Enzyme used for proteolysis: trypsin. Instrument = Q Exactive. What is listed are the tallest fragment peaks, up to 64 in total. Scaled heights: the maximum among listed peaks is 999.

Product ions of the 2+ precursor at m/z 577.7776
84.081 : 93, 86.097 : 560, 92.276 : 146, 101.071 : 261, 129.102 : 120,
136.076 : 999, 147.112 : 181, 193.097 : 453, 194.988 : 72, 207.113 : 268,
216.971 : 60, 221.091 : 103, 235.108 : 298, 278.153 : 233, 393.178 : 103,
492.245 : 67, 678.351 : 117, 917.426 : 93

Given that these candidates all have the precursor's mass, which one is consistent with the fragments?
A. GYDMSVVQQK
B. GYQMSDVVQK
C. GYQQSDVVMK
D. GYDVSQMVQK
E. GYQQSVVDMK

Answer: E

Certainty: 99%
Fragment ions:
| m/z | ion |
|---|---|
| 84.08 | immonium K-NH3 |
| 101.07 | immonium Q |
| 129.10 | y1-H2O+ |
| 136.08 | immonium Y |
| 147.11 | y1+ |
| 193.10 | a2+ |
| 221.09 | b2+ |
| 278.15 | y2+ |
| 393.18 | y3+ |
| 492.25 | y4+ |
| 678.35 | y6+ |
| 917.43 | y8-NH3+ |